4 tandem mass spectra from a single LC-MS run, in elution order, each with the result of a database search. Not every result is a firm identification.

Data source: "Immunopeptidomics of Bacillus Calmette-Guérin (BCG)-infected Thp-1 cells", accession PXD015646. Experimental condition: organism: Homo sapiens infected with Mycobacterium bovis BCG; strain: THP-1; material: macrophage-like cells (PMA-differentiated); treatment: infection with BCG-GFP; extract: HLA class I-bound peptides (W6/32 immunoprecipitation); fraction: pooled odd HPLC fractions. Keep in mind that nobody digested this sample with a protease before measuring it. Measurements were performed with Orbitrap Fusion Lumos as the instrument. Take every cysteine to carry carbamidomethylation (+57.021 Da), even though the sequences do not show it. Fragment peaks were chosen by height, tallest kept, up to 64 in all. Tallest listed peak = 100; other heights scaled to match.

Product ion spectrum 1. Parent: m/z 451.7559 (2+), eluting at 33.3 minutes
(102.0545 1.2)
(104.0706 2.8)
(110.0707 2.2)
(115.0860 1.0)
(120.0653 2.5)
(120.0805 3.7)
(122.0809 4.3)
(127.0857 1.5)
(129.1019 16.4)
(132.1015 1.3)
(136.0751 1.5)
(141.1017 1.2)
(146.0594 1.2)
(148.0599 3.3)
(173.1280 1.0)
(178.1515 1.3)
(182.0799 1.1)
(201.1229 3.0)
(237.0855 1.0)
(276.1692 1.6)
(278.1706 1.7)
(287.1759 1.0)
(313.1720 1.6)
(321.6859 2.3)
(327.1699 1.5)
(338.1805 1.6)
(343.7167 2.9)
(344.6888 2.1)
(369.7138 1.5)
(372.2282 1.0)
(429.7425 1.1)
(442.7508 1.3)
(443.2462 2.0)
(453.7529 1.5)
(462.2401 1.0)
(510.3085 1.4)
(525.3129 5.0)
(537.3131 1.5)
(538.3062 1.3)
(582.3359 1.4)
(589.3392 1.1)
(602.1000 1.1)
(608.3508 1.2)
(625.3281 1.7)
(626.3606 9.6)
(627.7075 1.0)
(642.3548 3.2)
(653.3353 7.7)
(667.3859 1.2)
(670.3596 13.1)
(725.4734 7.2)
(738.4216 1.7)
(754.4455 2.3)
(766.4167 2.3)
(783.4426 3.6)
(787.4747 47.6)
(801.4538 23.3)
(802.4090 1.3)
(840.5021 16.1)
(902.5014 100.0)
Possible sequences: no peptide assigned

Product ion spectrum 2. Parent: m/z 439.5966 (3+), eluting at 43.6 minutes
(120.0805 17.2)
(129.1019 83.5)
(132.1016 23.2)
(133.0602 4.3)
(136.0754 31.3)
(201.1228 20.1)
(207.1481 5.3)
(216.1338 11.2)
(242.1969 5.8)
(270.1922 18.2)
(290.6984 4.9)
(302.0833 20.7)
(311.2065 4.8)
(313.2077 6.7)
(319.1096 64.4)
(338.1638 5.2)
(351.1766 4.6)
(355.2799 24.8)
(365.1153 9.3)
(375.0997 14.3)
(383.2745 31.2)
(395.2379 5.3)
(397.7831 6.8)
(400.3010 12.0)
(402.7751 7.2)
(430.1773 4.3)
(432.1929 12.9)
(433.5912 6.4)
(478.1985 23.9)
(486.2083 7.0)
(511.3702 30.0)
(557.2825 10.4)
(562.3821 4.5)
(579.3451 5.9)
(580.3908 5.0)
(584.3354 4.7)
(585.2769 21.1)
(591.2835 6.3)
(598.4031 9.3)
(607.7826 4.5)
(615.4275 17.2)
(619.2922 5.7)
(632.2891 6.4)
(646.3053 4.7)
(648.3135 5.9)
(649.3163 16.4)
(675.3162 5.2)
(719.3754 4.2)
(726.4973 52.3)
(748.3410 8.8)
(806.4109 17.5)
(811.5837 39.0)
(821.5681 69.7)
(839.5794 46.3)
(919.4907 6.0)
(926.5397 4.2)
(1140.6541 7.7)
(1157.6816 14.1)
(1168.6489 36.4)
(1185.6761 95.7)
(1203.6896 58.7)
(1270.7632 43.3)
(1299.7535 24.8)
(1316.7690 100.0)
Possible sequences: no confident match

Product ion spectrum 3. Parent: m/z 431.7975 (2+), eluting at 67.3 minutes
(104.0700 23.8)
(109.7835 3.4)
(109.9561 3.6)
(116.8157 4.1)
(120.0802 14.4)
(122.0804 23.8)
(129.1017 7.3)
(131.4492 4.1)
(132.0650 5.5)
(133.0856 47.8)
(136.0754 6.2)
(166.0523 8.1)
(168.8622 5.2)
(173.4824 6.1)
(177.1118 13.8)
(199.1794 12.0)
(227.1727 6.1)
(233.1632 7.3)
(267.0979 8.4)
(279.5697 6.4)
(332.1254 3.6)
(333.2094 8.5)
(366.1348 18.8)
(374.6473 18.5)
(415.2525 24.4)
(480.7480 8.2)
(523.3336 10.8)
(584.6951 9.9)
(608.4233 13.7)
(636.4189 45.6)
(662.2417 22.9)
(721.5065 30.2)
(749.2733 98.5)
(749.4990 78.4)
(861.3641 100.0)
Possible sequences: none found

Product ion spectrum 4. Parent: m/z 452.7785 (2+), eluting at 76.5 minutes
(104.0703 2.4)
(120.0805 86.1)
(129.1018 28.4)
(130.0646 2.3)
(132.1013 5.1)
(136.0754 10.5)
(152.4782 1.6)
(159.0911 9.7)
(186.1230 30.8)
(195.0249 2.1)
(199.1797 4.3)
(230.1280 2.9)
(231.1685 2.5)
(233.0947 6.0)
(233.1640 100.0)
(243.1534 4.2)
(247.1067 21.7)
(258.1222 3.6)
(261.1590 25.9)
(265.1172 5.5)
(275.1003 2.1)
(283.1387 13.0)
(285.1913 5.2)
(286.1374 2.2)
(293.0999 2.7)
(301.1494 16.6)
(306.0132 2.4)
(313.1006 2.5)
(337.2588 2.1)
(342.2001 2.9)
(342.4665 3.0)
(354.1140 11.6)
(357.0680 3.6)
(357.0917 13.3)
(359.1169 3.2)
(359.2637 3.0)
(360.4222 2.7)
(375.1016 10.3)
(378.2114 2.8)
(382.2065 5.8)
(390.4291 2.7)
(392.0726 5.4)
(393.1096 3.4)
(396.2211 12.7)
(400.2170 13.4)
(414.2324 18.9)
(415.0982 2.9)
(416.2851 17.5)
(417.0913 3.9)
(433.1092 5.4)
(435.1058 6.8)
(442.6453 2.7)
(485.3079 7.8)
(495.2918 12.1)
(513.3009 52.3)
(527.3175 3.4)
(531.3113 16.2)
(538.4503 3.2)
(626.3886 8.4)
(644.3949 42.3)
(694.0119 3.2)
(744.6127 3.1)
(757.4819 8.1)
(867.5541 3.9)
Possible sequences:
- FLLDGKVL (prob. 95%)
Share of listed intensity explained: 63%
Identified fragments: 233.1640 is a2; 120.0805 is imm. F; 513.3009 is y5-H2O; 644.3949 is y6; 186.1230 is int GK; 261.1590 is b2; 414.2324 is int LDGK; 416.2851 is y4; 301.1494 is int DGK; 531.3113 is y5; 400.2170 is int DGKV; 626.3886 is y6-H2O; 757.4819 is y7; 285.1913 is int GKV; 132.1013 is y1; 359.2637 is y3; 342.2001 is int LLD; 231.1685 is y2; 286.1374 is int LDG